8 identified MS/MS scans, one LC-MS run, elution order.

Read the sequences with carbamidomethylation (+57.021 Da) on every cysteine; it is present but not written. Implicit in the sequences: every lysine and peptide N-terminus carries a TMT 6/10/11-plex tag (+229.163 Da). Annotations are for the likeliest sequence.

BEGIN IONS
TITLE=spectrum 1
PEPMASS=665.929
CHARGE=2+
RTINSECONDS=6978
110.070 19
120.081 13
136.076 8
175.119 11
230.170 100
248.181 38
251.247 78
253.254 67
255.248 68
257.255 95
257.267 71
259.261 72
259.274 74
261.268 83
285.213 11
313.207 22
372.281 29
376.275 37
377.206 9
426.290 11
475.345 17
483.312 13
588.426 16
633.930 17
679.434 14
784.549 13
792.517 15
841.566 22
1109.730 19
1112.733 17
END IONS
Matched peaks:
  376.28 y1
  475.35 y2
  588.43 y3
  784.55 y5
  841.57 y6
  377.21 b1
  426.29 b2-CH4SO
  483.31 b3-CH4SO
  679.43 b5-CH4SO
  792.52 b6-CH4SO
  633.93 parent-CH4SO^2
  230.17 tag ion
Putative peptide: M[Oxidation]IGPVLVK (prob. 90%)

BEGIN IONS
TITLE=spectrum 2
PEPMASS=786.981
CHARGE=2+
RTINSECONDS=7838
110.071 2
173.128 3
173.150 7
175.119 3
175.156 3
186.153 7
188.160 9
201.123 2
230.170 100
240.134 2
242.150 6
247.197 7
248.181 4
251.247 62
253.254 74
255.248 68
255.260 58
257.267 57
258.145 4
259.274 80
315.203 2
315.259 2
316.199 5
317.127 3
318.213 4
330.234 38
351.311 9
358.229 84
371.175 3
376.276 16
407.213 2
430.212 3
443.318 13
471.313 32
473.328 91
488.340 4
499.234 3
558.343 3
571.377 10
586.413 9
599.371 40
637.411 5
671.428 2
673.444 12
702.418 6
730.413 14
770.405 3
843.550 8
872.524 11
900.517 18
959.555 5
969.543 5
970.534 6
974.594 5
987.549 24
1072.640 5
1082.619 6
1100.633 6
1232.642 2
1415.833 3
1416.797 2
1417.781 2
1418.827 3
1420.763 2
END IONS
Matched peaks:
  376.28 y1
  473.33 y2
  586.41 y3
  673.44 y4
  843.55 y6
  974.59 y7
  358.23 b1
  471.31 b2
  599.37 b3
  730.41 b4
  900.52 b6
  987.55 b7
  1100.63 b8
  770.41 b5-NH3
  969.54 b7-H2O
  1082.62 b8-H2O
  330.23 a1
  443.32 a2
  571.38 a3
  702.42 a4
  872.52 a6
  959.56 a7
  1072.64 a8
  173.13 LS-CO internal
  201.12 LS internal
  240.13 GLS-H2O internal
  242.15 IQ internal
  258.15 GLS internal
  317.13 QMG internal
  430.21 IQMG internal
  230.17 tag ion
Putative peptide: QIQMGLSLPK (prob. 99%)

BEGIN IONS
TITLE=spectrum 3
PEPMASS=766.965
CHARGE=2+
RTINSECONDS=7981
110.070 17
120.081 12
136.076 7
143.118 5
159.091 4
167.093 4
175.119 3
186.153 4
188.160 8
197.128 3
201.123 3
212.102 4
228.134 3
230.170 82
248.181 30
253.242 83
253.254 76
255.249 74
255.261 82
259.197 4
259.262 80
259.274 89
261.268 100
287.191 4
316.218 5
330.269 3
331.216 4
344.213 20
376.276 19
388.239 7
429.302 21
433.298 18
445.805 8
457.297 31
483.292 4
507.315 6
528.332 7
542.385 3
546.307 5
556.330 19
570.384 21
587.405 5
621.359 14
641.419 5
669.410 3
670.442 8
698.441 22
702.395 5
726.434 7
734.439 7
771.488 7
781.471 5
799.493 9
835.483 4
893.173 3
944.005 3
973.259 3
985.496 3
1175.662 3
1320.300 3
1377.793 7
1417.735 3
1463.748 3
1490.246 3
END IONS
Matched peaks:
  376.28 y1
  507.32 y2
  621.36 y3
  734.44 y4
  835.48 y5
  287.19 b1
  344.21 b2
  457.30 b3
  570.38 b4
  698.44 b5
  799.49 b6
  781.47 b6-H2O
  259.20 a1
  316.22 a2
  429.30 a3
  542.39 a4
  670.44 a5
  771.49 a6
  230.17 tag ion
Putative peptide: GGILQTLNMK (prob. 99%)

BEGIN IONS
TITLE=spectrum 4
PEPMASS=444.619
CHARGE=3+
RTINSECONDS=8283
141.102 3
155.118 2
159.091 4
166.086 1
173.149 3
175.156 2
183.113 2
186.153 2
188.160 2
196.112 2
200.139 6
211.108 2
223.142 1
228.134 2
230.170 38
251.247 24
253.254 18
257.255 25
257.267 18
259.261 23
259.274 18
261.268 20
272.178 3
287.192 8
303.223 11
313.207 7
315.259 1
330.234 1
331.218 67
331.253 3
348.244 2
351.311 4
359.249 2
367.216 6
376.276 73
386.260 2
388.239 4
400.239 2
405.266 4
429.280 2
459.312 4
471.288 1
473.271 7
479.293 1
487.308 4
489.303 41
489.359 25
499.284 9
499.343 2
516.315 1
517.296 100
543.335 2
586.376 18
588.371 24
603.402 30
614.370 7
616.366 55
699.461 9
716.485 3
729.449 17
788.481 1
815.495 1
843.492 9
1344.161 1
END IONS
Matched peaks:
  376.28 y1
  489.36 y2
  603.40 y3
  716.49 y4
  331.22 b1
  517.30 b2
  616.37 b3
  729.45 b4
  843.49 b5
  359.25 y1-NH3
  586.38 y3-NH3
  699.46 y4-NH3
  499.28 b2-H2O
  303.22 a1
  489.30 a2
  588.37 a3
  815.50 a5
  200.14 LN-CO internal
  228.13 LN internal
  159.09 immonium W
  230.17 tag ion
Putative peptide: TWVLNIK (prob. 99%)

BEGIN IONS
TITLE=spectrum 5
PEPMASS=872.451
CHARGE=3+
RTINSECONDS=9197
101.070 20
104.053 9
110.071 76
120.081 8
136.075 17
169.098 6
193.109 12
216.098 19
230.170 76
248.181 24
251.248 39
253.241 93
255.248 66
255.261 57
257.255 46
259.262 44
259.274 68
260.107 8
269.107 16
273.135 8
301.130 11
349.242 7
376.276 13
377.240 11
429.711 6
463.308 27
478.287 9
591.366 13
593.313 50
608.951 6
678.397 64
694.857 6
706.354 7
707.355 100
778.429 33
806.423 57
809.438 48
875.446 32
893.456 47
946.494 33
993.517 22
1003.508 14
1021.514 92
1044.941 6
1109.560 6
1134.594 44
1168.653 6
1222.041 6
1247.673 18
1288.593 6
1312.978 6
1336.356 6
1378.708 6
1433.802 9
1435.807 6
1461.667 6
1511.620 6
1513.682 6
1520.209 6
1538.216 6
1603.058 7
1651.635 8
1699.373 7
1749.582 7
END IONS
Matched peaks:
  376.28 y1
  463.31 y2
  591.37 y3
  678.40 y4
  809.44 y5
  946.49 y6
  1109.56 y7
  377.24 b1
  478.29 b2
  593.31 b3
  707.36 b4
  806.42 b5
  893.46 b6
  1021.51 b7
  1134.59 b8
  1247.67 b9
  875.45 b6-H2O
  1003.51 b7-H2O
  349.24 a1
  778.43 a5
  993.52 a7
  216.10 SQ internal
  260.11 MQ internal
  269.11 HM internal
  273.14 YH-CO internal
  301.13 YH internal
  101.07 immonium Q
  104.05 immonium M
  110.07 immonium H
  120.08 immonium F
  136.08 immonium Y
  230.17 tag ion
Putative peptide: FTDNVSQLLMQYHMSQSK (prob. 99%)

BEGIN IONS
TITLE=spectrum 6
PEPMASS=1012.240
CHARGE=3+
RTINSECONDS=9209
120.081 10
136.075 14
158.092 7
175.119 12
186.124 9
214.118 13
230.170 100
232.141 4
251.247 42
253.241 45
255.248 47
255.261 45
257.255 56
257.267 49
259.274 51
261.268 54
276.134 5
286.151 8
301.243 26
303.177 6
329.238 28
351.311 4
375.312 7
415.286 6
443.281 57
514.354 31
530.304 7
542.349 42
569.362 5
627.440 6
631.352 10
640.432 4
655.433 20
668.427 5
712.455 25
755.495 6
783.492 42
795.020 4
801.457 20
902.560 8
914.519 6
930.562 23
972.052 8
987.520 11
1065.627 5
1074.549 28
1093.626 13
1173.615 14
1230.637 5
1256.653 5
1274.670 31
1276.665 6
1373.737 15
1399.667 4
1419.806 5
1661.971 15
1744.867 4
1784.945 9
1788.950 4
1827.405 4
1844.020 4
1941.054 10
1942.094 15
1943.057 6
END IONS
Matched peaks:
  175.12 y1
  232.14 y2
  303.18 y3
  530.30 y6
  631.35 y7
  801.46 y9
  987.52 y11
  1074.55 y12
  1173.62 y13
  1274.67 y14
  1373.74 y15
  1942.09 y18
  329.24 b1
  443.28 b2
  542.35 b3
  655.43 b4
  712.46 b5
  783.49 b6
  930.56 b7
  1093.63 b8
  1661.97 b11
  158.09 y1-NH3
  286.15 y3-NH3
  1256.65 y14-H2O
  301.24 a1
  415.29 a2
  514.35 a3
  627.44 a4
  755.50 a6
  902.56 a7
  1065.63 a8
  186.12 NV-CO internal
  214.12 NV internal
  276.13 GAF internal
  569.36 PNK internal
  668.43 PNKV internal
  120.08 immonium F
  136.08 immonium Y
  230.17 tag ion
Putative peptide: VNVIGAFYPNKVTVSGEGLTGGIAGR (prob. 99%)

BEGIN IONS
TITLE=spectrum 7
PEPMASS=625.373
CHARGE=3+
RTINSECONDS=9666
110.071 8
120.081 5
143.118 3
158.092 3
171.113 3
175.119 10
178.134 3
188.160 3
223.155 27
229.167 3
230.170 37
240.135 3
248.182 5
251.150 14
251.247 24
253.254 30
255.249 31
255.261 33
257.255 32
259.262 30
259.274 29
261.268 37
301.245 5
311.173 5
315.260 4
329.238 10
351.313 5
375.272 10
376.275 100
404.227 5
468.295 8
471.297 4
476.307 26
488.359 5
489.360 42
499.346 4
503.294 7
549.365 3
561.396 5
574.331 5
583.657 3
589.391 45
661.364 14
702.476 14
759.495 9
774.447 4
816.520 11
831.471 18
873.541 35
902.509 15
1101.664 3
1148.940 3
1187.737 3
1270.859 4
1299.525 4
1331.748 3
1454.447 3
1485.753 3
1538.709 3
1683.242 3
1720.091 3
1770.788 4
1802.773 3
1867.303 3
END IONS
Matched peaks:
  175.12 y1
  404.23 y4
  503.29 y5
  574.33 y6
  661.36 y7
  774.45 y8
  831.47 y9
  902.51 y10
  329.24 b1
  476.31 b2
  589.39 b3
  702.48 b4
  759.50 b5
  816.52 b6
  873.54 b7
  158.09 y1-NH3
  301.25 a1
  561.40 a3
  120.08 immonium F
  230.17 tag ion
Putative peptide: VFIIGGGVAGLSAVGTAR (prob. 99%)

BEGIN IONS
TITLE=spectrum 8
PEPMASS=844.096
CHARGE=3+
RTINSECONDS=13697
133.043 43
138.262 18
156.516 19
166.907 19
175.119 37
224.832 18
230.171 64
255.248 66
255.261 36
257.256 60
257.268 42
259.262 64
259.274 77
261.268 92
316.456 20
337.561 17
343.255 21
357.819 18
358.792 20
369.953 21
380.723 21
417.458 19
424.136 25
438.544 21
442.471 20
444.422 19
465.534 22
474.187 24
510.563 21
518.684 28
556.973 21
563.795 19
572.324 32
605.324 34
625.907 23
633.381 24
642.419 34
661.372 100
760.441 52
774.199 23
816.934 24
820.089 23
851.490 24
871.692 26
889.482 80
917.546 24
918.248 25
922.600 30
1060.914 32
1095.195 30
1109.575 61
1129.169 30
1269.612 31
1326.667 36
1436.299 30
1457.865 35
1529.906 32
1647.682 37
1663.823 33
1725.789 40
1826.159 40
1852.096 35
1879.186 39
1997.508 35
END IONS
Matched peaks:
  175.12 y1
  605.32 y5
  1109.58 y9
  1269.61 y10
  661.37 b5
  760.44 b6
  889.48 b7
  572.32 b4-H2O
  133.04 immonium C(cam)
  230.17 tag ion
Putative peptide: SSVSAVECVLCEYVLSTLER (prob. 90%)

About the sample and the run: The sample material stems from Mytilus galloprovincialis. enzyme=trypsin. Measurements were performed with LTQ Orbitrap Elite as the instrument.